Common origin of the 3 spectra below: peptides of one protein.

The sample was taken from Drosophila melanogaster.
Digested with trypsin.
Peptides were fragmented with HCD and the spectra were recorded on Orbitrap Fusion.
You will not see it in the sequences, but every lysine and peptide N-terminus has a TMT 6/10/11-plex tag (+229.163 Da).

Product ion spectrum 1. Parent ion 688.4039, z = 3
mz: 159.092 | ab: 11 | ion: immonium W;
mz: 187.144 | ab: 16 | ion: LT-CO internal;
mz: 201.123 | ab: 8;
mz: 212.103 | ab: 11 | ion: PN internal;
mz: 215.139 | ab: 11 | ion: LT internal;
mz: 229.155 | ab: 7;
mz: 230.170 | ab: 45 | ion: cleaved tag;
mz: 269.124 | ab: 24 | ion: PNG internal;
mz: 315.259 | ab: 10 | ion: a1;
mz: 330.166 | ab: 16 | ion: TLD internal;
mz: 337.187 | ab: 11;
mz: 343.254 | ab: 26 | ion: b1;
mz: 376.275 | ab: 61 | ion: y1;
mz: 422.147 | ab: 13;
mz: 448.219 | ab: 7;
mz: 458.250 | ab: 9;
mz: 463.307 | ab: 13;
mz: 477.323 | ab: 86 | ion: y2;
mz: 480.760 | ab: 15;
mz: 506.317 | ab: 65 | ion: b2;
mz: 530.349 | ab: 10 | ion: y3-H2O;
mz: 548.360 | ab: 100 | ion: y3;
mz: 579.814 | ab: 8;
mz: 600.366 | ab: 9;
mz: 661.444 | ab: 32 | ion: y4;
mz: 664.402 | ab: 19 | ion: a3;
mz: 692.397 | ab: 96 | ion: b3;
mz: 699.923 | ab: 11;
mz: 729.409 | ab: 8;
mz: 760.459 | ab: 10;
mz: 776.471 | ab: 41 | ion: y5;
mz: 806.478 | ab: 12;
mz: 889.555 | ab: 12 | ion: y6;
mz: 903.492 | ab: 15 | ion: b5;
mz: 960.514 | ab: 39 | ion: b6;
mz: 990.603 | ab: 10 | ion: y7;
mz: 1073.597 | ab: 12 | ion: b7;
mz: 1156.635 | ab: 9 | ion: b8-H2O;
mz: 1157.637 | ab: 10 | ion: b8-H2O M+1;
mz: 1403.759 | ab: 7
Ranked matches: {"IYWPNGLTLDIATK": "confident, 99%"}

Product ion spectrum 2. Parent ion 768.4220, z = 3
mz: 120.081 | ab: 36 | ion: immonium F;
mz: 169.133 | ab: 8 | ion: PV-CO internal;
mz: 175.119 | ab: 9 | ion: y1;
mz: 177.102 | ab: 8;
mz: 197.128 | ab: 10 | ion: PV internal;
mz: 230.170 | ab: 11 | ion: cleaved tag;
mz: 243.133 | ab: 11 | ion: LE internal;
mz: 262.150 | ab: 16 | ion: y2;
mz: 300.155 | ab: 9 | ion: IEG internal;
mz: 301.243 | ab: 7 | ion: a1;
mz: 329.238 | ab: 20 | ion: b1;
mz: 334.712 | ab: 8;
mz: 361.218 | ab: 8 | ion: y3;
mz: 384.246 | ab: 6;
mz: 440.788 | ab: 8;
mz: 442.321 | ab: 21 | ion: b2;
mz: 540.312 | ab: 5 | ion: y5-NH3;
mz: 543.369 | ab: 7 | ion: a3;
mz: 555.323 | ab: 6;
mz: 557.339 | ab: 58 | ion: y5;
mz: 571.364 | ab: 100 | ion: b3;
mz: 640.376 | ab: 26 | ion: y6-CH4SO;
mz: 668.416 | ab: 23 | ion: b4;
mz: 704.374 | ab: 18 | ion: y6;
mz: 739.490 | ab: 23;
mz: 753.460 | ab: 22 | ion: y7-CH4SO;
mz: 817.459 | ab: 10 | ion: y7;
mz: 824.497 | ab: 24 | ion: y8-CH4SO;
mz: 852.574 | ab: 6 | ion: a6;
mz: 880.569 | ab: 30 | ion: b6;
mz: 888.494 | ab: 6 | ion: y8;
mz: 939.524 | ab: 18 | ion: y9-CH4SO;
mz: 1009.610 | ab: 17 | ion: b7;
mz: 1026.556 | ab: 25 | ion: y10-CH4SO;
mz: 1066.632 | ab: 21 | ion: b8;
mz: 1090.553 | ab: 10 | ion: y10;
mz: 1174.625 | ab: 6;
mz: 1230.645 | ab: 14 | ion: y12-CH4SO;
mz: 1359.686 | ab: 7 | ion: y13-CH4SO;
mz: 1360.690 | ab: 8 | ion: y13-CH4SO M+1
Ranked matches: {"VLEPVIEGFSDAIM(+15.99)PVVSR": "confident, 99%"}

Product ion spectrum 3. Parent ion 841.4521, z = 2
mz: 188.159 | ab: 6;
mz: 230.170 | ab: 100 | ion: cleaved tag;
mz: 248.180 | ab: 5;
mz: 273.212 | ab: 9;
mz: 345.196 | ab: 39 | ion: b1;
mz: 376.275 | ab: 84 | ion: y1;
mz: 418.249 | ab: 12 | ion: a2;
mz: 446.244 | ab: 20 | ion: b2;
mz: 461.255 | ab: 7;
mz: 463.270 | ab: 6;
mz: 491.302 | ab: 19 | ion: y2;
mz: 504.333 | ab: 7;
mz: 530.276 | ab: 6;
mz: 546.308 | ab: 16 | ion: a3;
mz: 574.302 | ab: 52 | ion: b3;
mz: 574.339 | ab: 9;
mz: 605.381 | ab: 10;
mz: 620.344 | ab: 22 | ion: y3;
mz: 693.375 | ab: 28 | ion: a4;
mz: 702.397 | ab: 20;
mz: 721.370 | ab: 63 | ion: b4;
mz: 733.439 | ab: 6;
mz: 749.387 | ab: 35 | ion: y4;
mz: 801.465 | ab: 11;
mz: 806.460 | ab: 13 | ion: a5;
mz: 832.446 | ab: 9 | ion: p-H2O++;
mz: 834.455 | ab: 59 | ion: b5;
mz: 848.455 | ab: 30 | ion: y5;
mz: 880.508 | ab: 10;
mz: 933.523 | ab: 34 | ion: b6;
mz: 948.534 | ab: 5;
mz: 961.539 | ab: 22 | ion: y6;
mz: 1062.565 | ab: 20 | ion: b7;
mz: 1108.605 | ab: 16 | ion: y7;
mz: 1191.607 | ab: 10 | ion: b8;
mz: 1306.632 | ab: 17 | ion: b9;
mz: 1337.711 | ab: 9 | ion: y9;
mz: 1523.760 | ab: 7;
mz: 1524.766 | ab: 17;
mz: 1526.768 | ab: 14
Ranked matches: {"DTQFLVEEDK": "confident, 99%"}

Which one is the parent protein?
Megalin, isoform A (mgl, A8JTM7).